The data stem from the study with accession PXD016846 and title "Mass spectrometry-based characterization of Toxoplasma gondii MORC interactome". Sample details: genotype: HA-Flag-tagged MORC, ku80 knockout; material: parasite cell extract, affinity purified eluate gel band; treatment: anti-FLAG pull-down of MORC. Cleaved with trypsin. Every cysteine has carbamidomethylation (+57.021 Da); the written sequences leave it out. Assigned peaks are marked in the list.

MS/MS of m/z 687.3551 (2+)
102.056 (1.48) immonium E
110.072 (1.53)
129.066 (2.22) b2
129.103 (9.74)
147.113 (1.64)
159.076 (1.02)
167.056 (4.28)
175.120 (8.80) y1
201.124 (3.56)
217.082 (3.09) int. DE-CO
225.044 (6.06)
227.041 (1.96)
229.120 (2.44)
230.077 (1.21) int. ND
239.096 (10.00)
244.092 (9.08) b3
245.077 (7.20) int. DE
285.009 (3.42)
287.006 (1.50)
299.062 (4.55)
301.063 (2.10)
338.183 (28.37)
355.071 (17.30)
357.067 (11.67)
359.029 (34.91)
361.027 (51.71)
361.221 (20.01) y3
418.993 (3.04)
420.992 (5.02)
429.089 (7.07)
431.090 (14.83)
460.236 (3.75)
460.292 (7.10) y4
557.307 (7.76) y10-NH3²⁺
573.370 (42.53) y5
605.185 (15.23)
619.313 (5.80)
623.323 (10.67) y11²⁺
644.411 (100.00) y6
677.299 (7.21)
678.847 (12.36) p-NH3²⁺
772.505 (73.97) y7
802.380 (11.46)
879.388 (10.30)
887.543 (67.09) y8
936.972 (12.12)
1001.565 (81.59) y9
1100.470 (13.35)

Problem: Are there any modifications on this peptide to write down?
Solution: The answer is no.

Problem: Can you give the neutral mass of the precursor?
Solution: The neutral mass is 1372.696 Da, from (m/z − 1.00728) × 2.

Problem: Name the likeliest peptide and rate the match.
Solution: GADENDKALVSVR
Certainty: 99%

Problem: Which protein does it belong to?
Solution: Uncharacterized protein (BN1205_031710, B9QND3, Toxoplasma gondii), residues 722 to 734.